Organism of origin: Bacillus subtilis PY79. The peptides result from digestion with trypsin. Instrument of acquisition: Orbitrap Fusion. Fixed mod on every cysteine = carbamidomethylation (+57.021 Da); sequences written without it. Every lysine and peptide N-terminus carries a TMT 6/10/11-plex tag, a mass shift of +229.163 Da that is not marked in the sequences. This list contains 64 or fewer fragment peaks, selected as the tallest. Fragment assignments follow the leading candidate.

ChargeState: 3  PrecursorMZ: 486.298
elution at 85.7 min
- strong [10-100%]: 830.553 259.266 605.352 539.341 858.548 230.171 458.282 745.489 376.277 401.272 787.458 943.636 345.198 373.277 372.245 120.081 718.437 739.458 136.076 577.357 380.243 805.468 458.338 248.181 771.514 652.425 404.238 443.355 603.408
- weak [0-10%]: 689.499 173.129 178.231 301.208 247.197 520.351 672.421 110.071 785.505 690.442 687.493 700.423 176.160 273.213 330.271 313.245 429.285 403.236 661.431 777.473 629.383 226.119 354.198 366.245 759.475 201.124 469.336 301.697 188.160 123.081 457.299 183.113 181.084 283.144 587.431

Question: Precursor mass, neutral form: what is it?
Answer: That works out to 1455.872 Da: (m/z − 1.00728) × 3.

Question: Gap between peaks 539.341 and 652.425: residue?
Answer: Observed difference: 113.084. Matching residue: leucine or isoleucine (L/I). Residue mass: 113.084.

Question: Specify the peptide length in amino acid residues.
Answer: Its length is 8 residues.

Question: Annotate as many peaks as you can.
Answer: 376.28 (y1+); 539.34 (y2+); 652.43 (y3+); 739.46 (y4+); 345.20 (b1+); 458.28 (b2+); 605.35 (b3+); 718.44 (b4+); 805.47 (b5+); 700.42 (b4-H2O+); 787.46 (b5-H2O+); 577.36 (a3+); 690.44 (a4+); 777.47 (a5+); 120.08 (imm F); 136.08 (imm Y); 230.17 (intact tag)

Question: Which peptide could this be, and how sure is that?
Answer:
- DIFISLYK | 99%

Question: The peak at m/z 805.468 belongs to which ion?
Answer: The peak at m/z 805.468 belongs to b5+, i.e. the first 5 residues (DIFIS), charge 1+.

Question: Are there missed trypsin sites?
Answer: It has none.

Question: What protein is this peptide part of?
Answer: Putative aspartate aminotransferase YhdR (yhdR, O07587), residues 383 to 390.